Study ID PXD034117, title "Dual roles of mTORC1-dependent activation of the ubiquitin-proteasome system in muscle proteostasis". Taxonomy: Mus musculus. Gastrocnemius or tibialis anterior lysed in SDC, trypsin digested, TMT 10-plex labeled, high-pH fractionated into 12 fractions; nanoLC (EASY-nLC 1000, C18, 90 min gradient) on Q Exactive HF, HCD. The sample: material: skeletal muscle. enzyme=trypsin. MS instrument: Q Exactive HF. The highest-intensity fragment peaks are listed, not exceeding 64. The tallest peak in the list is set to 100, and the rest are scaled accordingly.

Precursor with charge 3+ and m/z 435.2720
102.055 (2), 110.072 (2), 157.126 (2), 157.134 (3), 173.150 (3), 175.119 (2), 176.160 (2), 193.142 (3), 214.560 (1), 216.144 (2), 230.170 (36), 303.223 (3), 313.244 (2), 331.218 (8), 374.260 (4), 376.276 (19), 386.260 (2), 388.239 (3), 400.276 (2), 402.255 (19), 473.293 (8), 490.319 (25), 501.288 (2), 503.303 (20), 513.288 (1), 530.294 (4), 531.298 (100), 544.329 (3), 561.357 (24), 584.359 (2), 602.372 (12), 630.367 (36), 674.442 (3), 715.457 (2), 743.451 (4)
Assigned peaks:
| m/z | ion |
|---|---|
| 102.055 | E immonium |
| 230.170 | cleaved tag |
| 303.223 | a1 |
| 331.218 | b1 |
| 374.260 | a2 |
| 376.276 | y1 |
| 402.255 | b2 |
| 473.293 | y2-NH3 |
| 490.319 | y2 |
| 503.303 | a3 |
| 513.288 | b3-H2O |
| 531.298 | b3 |
| 544.329 | y3-NH3 |
| 561.357 | y3 |
| 602.372 | a4 |
| 630.367 | b4 |
| 674.442 | y4 |
| 715.457 | a5 |
| 743.451 | b5 |
Ranked matches:
  (tmt)-TAEVLANK(tmt) (prob. 0.99)
Modified residues: a TMT 6/10/11-plex tag on the N-terminus and a TMT 6/10/11-plex tag on K8; Share of listed intensity explained: 90%; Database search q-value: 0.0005; Protein: Cytoplasmic dynein 1 heavy chain 1 (Dync1h1, Q9JHU4); Protein's organism: Mus musculus; Stretches of unproven order: none